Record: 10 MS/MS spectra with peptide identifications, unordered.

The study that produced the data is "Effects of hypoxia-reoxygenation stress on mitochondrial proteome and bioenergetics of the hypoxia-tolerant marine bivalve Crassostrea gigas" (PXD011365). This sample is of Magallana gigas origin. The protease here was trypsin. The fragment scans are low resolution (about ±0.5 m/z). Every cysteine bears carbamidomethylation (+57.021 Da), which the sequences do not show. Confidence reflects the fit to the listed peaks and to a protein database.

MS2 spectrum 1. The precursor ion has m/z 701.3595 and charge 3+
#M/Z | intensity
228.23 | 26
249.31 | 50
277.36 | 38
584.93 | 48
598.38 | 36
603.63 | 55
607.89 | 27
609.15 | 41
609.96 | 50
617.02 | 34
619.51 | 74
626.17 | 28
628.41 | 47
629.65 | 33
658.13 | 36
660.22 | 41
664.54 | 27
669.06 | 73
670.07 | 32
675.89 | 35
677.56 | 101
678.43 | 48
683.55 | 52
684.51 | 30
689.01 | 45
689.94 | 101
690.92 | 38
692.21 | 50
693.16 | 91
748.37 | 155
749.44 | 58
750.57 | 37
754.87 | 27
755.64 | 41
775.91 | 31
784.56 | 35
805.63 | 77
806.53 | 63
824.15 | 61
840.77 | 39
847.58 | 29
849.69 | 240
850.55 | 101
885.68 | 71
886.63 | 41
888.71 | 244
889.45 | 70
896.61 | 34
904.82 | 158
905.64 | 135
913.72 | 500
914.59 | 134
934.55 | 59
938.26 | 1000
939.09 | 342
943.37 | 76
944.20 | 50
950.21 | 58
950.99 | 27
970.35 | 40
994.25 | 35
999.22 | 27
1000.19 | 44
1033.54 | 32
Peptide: YLQSTDHPLLSVACLAEGK
Confidence: confident
Could also be: none close
Peaks accounted for:
249.31  a2+
277.36  b2+
584.93  b10++
628.41  b11++
677.56  y6+
678.43  y6+ isotope
748.37  y7+
749.44  y7+ isotope
755.64  y14++
847.58  y8+
849.69  y16++
885.68  b16++
904.82  y17-H2O++ or y17-NH3++
913.72  y17++
934.55  y9+
950.21  b17++

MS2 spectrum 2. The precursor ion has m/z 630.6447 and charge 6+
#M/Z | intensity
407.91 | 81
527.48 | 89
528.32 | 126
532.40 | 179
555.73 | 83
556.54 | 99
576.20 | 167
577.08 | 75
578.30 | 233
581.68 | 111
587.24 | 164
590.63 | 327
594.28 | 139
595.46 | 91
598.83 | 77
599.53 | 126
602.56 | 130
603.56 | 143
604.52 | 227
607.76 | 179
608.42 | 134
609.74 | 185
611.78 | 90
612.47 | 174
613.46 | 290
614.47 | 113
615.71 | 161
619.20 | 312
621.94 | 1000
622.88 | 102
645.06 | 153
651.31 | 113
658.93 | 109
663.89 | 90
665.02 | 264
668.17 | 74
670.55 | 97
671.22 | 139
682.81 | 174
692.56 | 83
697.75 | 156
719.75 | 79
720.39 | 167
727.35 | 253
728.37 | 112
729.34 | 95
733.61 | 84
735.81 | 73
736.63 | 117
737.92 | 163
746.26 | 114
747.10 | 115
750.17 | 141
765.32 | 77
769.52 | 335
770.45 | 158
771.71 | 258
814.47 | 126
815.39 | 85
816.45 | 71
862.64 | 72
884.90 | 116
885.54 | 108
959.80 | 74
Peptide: QMPVHYGSQDLHFVTISSPLATQMPQASGAAYAFK
Confidence: fairly confident
Could also be: none close
Peaks accounted for:
528.32  y4+
670.55  y6+
727.35  y7+
728.37  y7+ isotope
735.81  y14++
814.47  y8+
815.39  y8+ isotope
885.54  y9+

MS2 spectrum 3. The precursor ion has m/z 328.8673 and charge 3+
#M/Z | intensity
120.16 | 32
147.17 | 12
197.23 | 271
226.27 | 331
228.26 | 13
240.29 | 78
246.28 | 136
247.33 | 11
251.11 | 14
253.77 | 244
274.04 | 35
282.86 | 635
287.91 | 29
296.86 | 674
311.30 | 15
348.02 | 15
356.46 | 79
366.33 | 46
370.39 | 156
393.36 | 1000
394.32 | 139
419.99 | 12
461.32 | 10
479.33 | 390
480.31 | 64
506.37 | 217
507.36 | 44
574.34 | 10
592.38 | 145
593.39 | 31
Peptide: GPLPINFVK
Confidence: confident
Could also be: none close
From protein: THAP-type domain-containing protein (A0A8W8NG54)
Peaks accounted for:
120.16  imm(F)
197.23  y3++
240.29  a3+
246.28  y2+
287.91  b6-H2O++
296.86  b6++
370.39  b7++
393.36  y3+
394.32  y3+ isotope
592.38  b6+
593.39  b6+ isotope

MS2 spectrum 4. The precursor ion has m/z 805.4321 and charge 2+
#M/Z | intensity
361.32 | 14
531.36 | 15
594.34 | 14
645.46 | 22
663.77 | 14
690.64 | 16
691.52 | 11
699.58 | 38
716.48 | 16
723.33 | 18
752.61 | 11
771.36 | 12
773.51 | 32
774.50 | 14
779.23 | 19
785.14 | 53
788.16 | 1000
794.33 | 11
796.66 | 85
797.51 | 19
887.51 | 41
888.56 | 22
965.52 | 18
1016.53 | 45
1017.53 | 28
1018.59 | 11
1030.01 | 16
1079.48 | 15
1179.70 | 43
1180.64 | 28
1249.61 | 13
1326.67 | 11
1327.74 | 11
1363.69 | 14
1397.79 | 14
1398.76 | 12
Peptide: LVAFYENGANGLITK
Confidence: confident
Could also be: none close
Peaks accounted for:
361.32  y3+
531.36  y5+
645.46  y6+
773.51  y8+
774.50  y8+ isotope
796.66  precursor-H2O++
887.51  y9+
888.56  y9+ isotope
965.52  b9+
1016.53  y10+
1017.53  y10+ isotope
1179.70  y11+
1180.64  y11+ isotope
1249.61  b12+

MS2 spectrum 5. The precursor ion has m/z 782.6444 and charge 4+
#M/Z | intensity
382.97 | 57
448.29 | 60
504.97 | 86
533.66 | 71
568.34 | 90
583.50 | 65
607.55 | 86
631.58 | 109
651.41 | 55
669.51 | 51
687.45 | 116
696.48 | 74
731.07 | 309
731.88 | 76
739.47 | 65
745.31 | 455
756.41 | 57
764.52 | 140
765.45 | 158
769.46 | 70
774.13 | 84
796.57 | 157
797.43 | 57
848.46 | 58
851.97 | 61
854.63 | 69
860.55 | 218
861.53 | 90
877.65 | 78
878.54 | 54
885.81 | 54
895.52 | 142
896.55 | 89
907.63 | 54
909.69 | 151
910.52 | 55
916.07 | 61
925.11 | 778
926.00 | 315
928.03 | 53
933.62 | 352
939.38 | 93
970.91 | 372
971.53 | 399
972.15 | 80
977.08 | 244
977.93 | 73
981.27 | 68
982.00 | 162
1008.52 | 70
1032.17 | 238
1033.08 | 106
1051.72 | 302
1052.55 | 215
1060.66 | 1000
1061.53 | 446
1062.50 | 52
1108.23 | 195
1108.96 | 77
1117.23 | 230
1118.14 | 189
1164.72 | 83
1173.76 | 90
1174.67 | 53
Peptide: AQLAAITLIIGTLEQMSCFGDENHEPLR
Confidence: confident
Could also be: none close
Peaks accounted for:
568.34  b6+
607.55  y10++
669.51  b7+
687.45  y11++
731.07  y12++
745.31  y19+++
764.52  b8-H2O+
765.45  y6+
796.57  y13++
860.55  y14++
895.52  b9+
896.55  b9+ isotope
925.11  y15++
939.38  y25+++
977.08  y26+++
1008.52  b10+
1032.17  y17++
1060.66  y18++
1117.23  y19++
1164.72  y20-H2O++
1173.76  y20++

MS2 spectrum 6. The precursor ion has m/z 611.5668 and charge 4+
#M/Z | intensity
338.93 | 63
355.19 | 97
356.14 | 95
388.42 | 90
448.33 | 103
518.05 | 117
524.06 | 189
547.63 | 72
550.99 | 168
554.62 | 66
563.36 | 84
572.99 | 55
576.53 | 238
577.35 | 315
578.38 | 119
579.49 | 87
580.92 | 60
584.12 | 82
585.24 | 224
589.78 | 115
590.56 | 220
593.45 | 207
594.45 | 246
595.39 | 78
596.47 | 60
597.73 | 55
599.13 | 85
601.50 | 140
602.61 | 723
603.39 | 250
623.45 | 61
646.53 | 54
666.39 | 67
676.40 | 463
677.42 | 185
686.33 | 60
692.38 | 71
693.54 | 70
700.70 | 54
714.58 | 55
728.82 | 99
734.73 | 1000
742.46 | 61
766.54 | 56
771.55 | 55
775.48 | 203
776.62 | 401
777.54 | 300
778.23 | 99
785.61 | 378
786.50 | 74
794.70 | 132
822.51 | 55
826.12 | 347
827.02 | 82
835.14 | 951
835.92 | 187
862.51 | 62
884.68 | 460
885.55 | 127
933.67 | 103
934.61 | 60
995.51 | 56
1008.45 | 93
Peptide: IEGQGKPSGYHEQASVVVETVTK
Confidence: confident
Could also be: none close
Peaks accounted for:
338.93  y6++
388.42  y7++
448.33  y4+
524.06  b15+++
577.35  y5+
578.38  y5+ isotope
580.92  y11++
676.40  y6+
677.42  y6+ isotope
692.38  b7-H2O+
734.73  y21+++
775.48  y7+
776.62  b15-H2O++
785.61  b15++
826.12  b16-H2O++
835.14  b16++
884.68  b17++
1008.45  y19++

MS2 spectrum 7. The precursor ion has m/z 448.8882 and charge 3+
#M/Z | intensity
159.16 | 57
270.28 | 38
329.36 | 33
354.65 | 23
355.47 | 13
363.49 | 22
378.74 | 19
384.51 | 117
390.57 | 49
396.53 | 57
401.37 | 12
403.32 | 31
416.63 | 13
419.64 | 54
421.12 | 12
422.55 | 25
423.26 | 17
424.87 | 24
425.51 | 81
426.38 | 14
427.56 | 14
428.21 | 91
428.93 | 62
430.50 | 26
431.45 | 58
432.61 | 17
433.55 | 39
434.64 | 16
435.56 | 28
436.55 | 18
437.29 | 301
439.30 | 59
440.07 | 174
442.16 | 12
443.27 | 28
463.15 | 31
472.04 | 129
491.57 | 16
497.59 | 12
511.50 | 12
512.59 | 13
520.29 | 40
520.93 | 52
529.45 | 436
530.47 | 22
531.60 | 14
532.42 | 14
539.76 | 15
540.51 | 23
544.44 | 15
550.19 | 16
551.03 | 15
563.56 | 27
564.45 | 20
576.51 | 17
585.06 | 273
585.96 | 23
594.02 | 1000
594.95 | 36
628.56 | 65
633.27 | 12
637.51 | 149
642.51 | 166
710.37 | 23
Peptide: ASEDGKVNTNGPR
Confidence: confident
Could also be: none close
Peaks accounted for:
159.16  b2+
403.32  b4+
425.51  y12+++
472.04  y9++
529.45  y10++
594.02  y11++
637.51  y12++

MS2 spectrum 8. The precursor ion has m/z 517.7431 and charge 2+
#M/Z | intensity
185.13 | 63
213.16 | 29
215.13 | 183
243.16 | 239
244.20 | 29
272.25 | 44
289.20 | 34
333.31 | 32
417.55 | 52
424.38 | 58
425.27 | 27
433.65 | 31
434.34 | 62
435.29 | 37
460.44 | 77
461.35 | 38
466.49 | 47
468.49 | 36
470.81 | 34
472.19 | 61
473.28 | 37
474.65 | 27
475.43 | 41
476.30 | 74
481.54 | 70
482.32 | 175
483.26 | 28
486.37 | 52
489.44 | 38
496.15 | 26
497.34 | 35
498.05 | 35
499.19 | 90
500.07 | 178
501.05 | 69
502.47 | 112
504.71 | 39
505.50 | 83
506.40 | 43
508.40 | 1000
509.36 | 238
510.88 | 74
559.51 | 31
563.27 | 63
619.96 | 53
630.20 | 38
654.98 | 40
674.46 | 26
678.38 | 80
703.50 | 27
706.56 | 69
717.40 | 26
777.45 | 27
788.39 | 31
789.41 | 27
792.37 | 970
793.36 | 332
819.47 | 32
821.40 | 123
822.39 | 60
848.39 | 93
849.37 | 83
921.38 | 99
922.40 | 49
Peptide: LENDETWK
Confidence: confident
Could also be: none close
From protein: SLIT-ROBO Rho GTPase-activating protein 1 (CGI_10021472, K1Q0J3)
Peaks accounted for:
215.13  a2+
243.16  b2+
333.31  y2+
434.34  y3+
472.19  b4+
508.40  precursor-H2O++
563.27  y4+
678.38  y5+
792.37  y6+
793.36  y6+ isotope
921.38  y7+
922.40  y7+ isotope

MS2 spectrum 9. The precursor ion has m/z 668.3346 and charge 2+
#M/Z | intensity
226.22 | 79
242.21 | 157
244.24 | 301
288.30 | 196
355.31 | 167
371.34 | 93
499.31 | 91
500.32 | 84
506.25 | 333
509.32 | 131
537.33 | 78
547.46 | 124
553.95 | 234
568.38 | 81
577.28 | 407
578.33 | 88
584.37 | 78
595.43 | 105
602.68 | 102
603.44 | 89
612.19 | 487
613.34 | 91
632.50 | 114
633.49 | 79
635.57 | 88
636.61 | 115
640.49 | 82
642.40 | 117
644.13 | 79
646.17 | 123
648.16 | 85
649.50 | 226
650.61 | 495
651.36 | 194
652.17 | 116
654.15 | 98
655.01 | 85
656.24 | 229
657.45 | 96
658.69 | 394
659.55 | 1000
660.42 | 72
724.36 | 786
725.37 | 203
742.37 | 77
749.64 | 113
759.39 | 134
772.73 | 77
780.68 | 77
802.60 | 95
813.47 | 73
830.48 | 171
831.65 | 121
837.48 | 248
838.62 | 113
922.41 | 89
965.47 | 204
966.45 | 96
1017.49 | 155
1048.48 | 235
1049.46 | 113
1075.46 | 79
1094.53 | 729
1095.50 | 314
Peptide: IQEQIFASEDR
Confidence: fairly confident
Could also be: none close
Peaks accounted for:
242.21  b2+
371.34  b3+
499.31  b4+
506.25  y4+
577.28  y5+
578.33  y5+ isotope
584.37  a5+
595.43  b5-NH3+
612.19  y10++ or b5+
659.55  precursor-H2O++
724.36  y6+
725.37  y6+ isotope
742.37  b6-NH3+
759.39  b6+
813.47  b7-NH3+
830.48  b7+
837.48  y7+
838.62  y7+ isotope
965.47  y8+
966.45  y8+ isotope
1094.53  y9+
1095.50  y9+ isotope

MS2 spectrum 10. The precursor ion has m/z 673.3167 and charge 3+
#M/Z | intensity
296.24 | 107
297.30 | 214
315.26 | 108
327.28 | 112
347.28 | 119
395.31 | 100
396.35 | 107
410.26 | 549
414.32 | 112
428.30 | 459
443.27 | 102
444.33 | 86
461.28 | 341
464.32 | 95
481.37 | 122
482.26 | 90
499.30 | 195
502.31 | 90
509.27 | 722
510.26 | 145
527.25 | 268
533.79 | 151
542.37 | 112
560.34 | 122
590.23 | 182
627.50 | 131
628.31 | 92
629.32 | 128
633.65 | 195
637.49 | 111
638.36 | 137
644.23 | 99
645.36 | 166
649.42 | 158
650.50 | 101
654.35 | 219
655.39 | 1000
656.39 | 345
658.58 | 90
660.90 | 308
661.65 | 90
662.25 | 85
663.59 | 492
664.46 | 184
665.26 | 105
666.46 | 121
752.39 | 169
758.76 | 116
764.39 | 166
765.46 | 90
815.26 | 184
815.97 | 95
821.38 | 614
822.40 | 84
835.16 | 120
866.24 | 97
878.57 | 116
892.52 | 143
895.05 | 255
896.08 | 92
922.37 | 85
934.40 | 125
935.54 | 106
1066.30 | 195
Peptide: MSQYLENMSIGDFIDVR
Confidence: fairly confident
Could also be: none close
Peaks accounted for:
347.28  b3+
499.30  b8++
502.31  y4+
649.42  y5+
752.39  b6+
764.39  y6+
765.46  y6+ isotope
821.38  y7+
822.40  y7+ isotope
922.37  b16++